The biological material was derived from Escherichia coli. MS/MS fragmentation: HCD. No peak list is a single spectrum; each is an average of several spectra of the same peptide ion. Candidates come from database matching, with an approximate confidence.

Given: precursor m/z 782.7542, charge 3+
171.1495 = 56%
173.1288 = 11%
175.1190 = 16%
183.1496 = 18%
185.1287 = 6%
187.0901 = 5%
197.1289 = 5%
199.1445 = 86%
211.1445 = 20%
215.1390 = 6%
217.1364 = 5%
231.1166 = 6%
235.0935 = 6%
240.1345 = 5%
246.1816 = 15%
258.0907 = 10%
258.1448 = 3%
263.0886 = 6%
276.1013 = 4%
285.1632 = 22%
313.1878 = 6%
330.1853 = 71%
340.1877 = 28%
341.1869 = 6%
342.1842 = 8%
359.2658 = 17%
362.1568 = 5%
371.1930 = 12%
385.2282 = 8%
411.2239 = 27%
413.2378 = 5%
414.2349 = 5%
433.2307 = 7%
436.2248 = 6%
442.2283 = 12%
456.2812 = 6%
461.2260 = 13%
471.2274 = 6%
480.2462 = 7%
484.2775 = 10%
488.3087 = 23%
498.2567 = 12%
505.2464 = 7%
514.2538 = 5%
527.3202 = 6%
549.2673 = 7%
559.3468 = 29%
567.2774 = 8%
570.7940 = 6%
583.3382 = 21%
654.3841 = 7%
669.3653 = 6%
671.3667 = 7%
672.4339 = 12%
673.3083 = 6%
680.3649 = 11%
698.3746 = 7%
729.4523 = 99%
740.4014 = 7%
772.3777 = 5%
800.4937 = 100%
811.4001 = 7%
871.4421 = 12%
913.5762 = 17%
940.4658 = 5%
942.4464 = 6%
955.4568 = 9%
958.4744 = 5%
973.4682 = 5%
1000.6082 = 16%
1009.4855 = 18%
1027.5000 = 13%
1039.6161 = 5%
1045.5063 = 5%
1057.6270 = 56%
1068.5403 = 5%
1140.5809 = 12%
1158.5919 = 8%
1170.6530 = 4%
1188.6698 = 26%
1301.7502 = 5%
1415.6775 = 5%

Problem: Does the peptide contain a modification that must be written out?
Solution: No, none to report.

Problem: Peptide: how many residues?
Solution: 23 residues long.

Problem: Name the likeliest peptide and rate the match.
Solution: VVMMPLEASSLMGSIAGIAELVK (prob. 0.99)

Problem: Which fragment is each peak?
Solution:
m/z 800.4937: y8
m/z 729.4523: y7
m/z 199.1445: b2
m/z 330.1853: b3
m/z 1057.6270: y11
m/z 171.1495: a2
m/z 559.3468: y5
m/z 340.1877: internal PLE
m/z 411.2239: internal PLEA
m/z 1188.6698: y12
m/z 488.3087: y4
m/z 211.1445: internal PL
m/z 183.1496: internal PL-CO
m/z 913.5762: y9
m/z 359.2658: y3
m/z 1000.6082: y10
m/z 246.1816: y2
m/z 461.2260: b4
m/z 1027.5000: b10-H2O
m/z 871.4421: b8
m/z 672.4339: y6
m/z 498.2567: internal PLEAS
m/z 1140.5809: b11-H2O
m/z 371.1930: internal GIAE
m/z 258.0907: internal MGS-H2O
m/z 342.1842: internal MPL
m/z 1158.5919: b11
m/z 671.3667: b6
m/z 433.2307: a4
m/z 471.2274: internal MPLE
m/z 185.1287: internal IA
m/z 263.0886: internal MM
m/z 313.1878: internal AGIA
m/z 235.0935: internal MM-CO
m/z 341.1869: internal PLE isotope
m/z 231.1166: internal VM
m/z 240.1345: internal GSI-H2O
m/z 413.2378: internal AELV
m/z 362.1568: internal VMM
m/z 1045.5063: b10
m/z 940.4658: b9-H2O
m/z 958.4744: b9
m/z 1039.6161: y11-H2O
m/z 1301.7502: y13
m/z 1415.6775: b14-H2O
m/z 1170.6530: y12-H2O
m/z 276.1013: internal MGS
m/z 258.1448: internal GSI

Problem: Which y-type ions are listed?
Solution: y2, y3, y4, y5, y6, y7, y8, y9, y10, y11, y12 and y13.